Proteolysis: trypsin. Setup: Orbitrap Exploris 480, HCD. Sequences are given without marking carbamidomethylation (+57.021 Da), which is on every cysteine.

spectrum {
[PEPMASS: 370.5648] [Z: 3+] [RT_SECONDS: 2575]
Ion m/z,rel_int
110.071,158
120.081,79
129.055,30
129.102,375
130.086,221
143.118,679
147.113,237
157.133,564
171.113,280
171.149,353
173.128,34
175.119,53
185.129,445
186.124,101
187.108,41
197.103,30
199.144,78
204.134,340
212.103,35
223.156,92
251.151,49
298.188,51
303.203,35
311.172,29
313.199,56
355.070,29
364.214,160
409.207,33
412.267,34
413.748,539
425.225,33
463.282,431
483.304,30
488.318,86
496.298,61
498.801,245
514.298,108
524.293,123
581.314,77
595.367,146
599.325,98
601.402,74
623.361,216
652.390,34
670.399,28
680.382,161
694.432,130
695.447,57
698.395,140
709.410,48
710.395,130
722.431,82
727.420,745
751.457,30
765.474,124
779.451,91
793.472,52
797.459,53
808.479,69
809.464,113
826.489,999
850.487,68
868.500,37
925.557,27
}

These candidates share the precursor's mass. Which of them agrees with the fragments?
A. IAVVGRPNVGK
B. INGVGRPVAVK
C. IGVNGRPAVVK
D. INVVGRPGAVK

Choice A (IAVVGRPNVGK). In terms of matched b and y ions, the counts are 13 for A, 3 for B, 4 for C and 3 for D.

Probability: 99%
Peak labels: 147.11 is y1+, 204.13 is y2+, 303.20 is y3+, 514.30 is y5+, 670.40 is y6+, 727.42 is y7+, 364.21 is y7++, 826.49 is y8+, 413.75 is y8++, 925.56 is y9+, 463.28 is y9++, 498.80 is y10++, 185.13 is b2+, 129.10 is y1-H2O+, 130.09 is y1-NH3+, 186.12 is y2-H2O+, 187.11 is y2-NH3+, 710.40 is y7-NH3+, 809.46 is y8-NH3+, 157.13 is a2+, 143.12 is int(AV-CO), 171.11 is int(AV), 171.15 is int(VV-CO), 199.14 is int(VV), 212.10 is int(PN), 311.17 is int(PNV), 313.20 is int(VGR), 412.27 is int(VVGR), 425.23 is int(GRPN)